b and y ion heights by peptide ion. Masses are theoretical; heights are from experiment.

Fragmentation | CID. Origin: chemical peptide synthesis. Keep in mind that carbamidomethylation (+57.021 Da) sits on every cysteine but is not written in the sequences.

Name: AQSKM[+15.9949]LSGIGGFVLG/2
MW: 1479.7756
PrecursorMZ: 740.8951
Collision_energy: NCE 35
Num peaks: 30
287.135 1 b3
288.192 3 y3
410.205 1 b8++
415.230 2 b4
435.260 2 y4
492.282 2 y5
495.258 1 b10++
523.769 2 b11++
549.303 15 y6
562.265 4 b5
597.303 20 b12++
641.347 8 y13++
646.837 100 b13++
662.387 10 y7
675.349 22 b6
703.379 77 b14++
705.376 6 y14++
719.409 17 y8
762.381 16 b7
806.441 10 y9
819.403 6 b8
919.525 3 y10
932.487 73 b9
989.508 9 b10
1046.530 6 b11
1066.560 3 y11
1193.598 12 b12
1194.655 11 y12
1281.687 8 y13
1292.667 6 b13

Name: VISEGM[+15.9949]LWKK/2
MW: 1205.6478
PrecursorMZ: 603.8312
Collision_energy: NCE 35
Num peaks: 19
213.160 16 b2
275.208 5 y2
300.192 5 b3
389.718 5 y6++
429.234 4 b4
454.239 4 y7++
461.287 9 y3
497.755 93 y8++
530.778 4 b9++
554.297 34 y9++
574.371 7 y4
633.291 2 b6
721.407 4 y5
746.375 4 b7
778.428 25 y6
907.471 12 y7
932.455 7 b8
994.503 100 y8
1060.550 5 b9

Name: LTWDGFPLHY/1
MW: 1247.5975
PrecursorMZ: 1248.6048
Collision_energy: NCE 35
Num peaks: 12
432.224 2 y3
516.245 2 b4
529.277 79 y4
676.345 7 y5
720.335 3 b6
733.367 56 y6
817.388 3 b7
848.394 12 y7
930.472 6 b8
1034.473 20 y8
1067.531 100 b9
1135.521 4 y9

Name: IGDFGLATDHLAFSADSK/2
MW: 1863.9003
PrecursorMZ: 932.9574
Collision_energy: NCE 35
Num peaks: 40
286.140 3 b3
349.172 6 y3
420.209 6 y4
433.208 2 b4
490.230 10 b5
507.241 21 y5
570.788 3 b11++
596.286 1 y11++
603.314 9 b6
606.306 2 b12++
631.804 5 y12++
654.309 26 y6
674.351 9 b7
688.346 8 y13++
716.857 18 y14++
723.357 2 b14++
725.346 35 y7
758.875 4 b15++
775.398 3 b8
790.391 100 y15++
816.389 9 b16++
838.430 22 y8
847.905 24 y16++
859.905 6 b17++
876.415 21 y17++
890.425 16 b9
975.489 38 y9
1027.484 16 b10
1090.516 31 y10
1140.568 33 b11
1191.564 68 y11
1211.605 40 b12
1262.601 77 y12
1358.674 35 b13
1375.685 10 y13
1432.707 15 y14
1445.706 8 b14
1516.743 8 b15
1631.770 44 b16
1718.802 3 b17

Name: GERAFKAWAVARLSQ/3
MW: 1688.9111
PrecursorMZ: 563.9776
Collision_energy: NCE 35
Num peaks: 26
187.071 4 b2
234.108 3 y2
343.172 4 b3
345.190 6 b6++
347.193 2 y3
372.722 3 y7++
380.709 16 b7++
414.210 5 b4
465.761 18 y8++
473.748 24 b8++
503.294 14 y4
509.267 39 b9++
558.801 1 b10++
574.331 54 y5
594.320 4 b11++
672.370 15 b12++
673.399 100 y6
674.380 40 y12++
689.373 51 b6
728.912 12 b13++
744.436 97 y7
760.410 35 b7
772.428 50 b14++
930.516 21 y8
946.489 2 b8
1001.553 6 y9

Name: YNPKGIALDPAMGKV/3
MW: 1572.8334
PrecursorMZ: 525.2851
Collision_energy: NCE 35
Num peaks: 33
246.181 4 y2
252.134 2 b4++
278.114 39 b2
301.670 100 y6++
303.203 13 y3
337.187 2 b6++
359.184 26 y7++
372.706 6 b7++
415.726 19 y8++
429.248 20 b8++
434.243 15 y4
451.244 8 y9++
486.761 78 b9++
503.261 12 b4
505.280 16 y5
507.786 10 y10++
535.287 3 b10++
536.297 1 y11++
570.806 9 b11++
600.344 3 y12++
602.333 93 y6
636.326 11 b12++
648.871 99 y13++
664.837 15 b13++
673.367 8 b6
705.892 4 y14++
717.360 22 y7
728.884 30 b14++
744.404 13 b7
830.444 5 y8
857.488 11 b8
901.481 2 y9
972.515 38 b9

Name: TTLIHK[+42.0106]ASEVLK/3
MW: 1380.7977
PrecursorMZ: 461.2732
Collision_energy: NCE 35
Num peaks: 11
203.103 17 b2
404.240 2 b7++
408.745 3 y7++
477.274 7 y8++
533.816 31 y9++
561.811 2 b10++
566.330 1 b5
575.340 5 y5
590.358 100 y10++
640.882 16 y11++
646.377 7 y6

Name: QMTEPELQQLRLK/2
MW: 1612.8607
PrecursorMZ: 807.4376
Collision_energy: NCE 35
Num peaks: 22
260.197 5 y2
361.154 3 b3
416.298 16 y3
449.795 5 y7++
490.197 13 b4
529.382 13 y4
562.843 61 y9++
587.249 3 b5
627.364 5 y10++
657.441 21 y5
677.888 29 y11++
716.292 8 b6
734.385 29 b12++
743.408 47 y12++
785.499 45 y6
898.583 24 y7
1027.626 5 y8
1124.679 100 y9
1198.577 5 b10
1253.721 8 y10
1354.678 16 b11
1467.762 3 b12

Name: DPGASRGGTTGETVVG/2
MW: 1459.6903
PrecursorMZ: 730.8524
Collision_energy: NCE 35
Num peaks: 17
341.146 1 b4
543.744 2 b12++
584.279 2 b6
594.268 14 b13++
643.802 79 b14++
662.336 3 y7
673.339 3 y15++
693.336 100 b15++
698.322 1 b8
799.369 3 b9
877.426 1 y10
900.417 4 b10
957.438 1 b11
1086.481 6 b12
1120.559 2 y12
1187.529 4 b13
1286.597 6 b14

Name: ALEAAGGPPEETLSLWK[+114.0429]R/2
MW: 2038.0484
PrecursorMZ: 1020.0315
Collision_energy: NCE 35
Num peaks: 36
314.171 3 b3
385.208 3 b4
417.257 21 y2
456.245 5 b5
513.267 3 b6
570.288 13 b7
603.336 58 y3
638.338 1 y9++
667.341 5 b8
686.865 4 y10++
716.420 23 y4
735.391 95 y11++
763.902 14 y12++
764.394 8 b9
792.412 24 y13++
803.452 59 y5
827.931 18 y14++
863.450 18 y15++
893.436 5 b10
916.536 21 y6
927.971 15 y16++
984.513 4 y17++
1123.527 4 b12
1146.627 19 y8
1236.611 8 b13
1275.669 5 y9
1323.643 5 b14
1372.722 25 y10
1436.727 8 b15
1469.775 100 y11
1526.796 34 y12
1583.818 52 y13
1622.806 5 b16
1654.855 9 y14
1725.892 2 y15
1864.944 9 b17

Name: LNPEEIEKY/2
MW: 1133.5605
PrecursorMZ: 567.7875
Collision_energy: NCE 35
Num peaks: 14
182.081 4 y1
228.134 28 b2
310.176 4 y2
439.219 8 y3
454.230 45 b4
477.251 8 b8++
511.245 5 y8++
552.303 3 y4
583.272 2 b5
681.345 2 y5
696.356 4 b6
825.399 6 b7
907.441 100 y7
953.494 10 b8